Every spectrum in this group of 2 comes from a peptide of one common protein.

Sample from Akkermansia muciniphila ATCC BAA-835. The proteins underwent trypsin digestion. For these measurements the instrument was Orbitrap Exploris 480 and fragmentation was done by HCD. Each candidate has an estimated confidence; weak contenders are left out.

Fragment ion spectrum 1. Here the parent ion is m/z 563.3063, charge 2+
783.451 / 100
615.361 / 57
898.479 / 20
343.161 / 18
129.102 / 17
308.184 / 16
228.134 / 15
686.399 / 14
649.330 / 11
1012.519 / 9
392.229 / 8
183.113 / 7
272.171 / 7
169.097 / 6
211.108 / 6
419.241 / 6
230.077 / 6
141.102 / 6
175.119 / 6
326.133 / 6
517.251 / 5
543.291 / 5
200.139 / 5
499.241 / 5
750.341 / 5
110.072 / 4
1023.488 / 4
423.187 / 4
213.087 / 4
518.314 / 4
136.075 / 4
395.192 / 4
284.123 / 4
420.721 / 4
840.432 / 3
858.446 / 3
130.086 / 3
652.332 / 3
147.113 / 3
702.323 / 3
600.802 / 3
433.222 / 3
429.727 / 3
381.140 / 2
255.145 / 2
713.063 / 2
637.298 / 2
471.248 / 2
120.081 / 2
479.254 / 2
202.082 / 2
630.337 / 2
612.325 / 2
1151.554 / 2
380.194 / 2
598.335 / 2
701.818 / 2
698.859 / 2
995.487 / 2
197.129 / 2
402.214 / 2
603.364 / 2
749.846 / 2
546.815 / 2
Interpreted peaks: 120.08 [imm F]; 141.10 [internal PA-CO]; 169.10 [internal PA]; 175.12 [y1]; 197.13 [internal PV]; 200.14 [a2]; 202.08 [internal ND-CO]; 211.11 [b2-NH3]; 213.09 [internal DP]; 228.13 [b2]; 230.08 [internal ND]; 255.15 [y2-NH3]; 272.17 [y2]; 284.12 [internal DPA]; 308.18 [y5++]; 326.13 [b3-NH3]; 343.16 [b3]; 392.23 [y7++]; 402.21 [y3-NH3]; 419.24 [y3]; 423.19 [b4-NH3]; 518.31 [y4]; 598.34 [y5-NH3]; 615.36 [y5]; 686.40 [y6]; 783.45 [y7]; 898.48 [y8]; 995.49 [y9-NH3]; 1012.52 [y9]
Proposed peptide: INDPAPVFPR
ID confidence: very high, 99%
Alternatives: none in contention
Probable co-eluting peptide: EHIHILDVPDGERAFYSKK/4 at m/z 564.29, with 147.11 [y1]; 380.19 [b3]; 517.25 [b4]; 630.34 [b5]; 858.45 [b7]

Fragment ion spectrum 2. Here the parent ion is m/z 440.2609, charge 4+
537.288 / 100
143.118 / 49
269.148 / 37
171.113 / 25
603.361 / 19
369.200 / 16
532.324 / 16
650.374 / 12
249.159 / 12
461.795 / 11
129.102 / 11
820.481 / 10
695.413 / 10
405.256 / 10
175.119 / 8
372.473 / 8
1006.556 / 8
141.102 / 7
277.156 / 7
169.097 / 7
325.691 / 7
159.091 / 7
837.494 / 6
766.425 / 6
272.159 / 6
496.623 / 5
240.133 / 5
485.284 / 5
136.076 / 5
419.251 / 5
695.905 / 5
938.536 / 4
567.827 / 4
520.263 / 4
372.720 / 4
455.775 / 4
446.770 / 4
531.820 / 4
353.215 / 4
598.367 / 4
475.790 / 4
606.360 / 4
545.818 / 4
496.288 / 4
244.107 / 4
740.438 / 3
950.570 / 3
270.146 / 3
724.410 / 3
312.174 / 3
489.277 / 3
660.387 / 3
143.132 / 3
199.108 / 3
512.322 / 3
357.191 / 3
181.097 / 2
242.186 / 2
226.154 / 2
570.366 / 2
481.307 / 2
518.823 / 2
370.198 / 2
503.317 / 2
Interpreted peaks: 141.10 [internal PA-CO]; 143.12 [a2]; 159.09 [imm W]; 169.10 [internal PA]; 171.11 [b2]; 175.12 [y1]; 181.10 [internal TP-H2O]; 199.11 [internal TP]; 240.13 [internal PAA]; 242.19 [internal LK]; 244.11 [internal WG]; 269.15 [y5++]; 270.15 [internal TPA]; 272.16 [b3]; 312.17 [y2]; 325.69 [y6++]; 353.22 [internal PAAL]; 357.19 [internal WGI]; 369.20 [y3]; 372.47 [y14++++]; 372.72 [y14++++ iso1]; 485.28 [internal LKWG]; 489.28 [b10-H2O++]; 496.29 [y14+++]; 496.62 [y14+++ iso1]; 520.26 [y5-NH3]; 537.29 [y5]; 545.82 [b11-H2O++]; 567.83 [y10++]; 606.36 [b7-H2O]; 650.37 [y6]; 695.41 [b14++]; 820.48 [y8]; 938.54 [b9]; 1006.56 [y9]
Proposed peptide: GLTPAALKWGILPAGHR
ID confidence: very high, 99%
Alternatives: none in contention

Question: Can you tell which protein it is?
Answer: Methionine--tRNA ligase (Amuc_2103, B2UPN4).

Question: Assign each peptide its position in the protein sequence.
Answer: GLTPAALKWGILPAGHR (502-518), INDPAPVFPR (519-528).

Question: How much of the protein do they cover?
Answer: Coverage 5% (27/550 residues).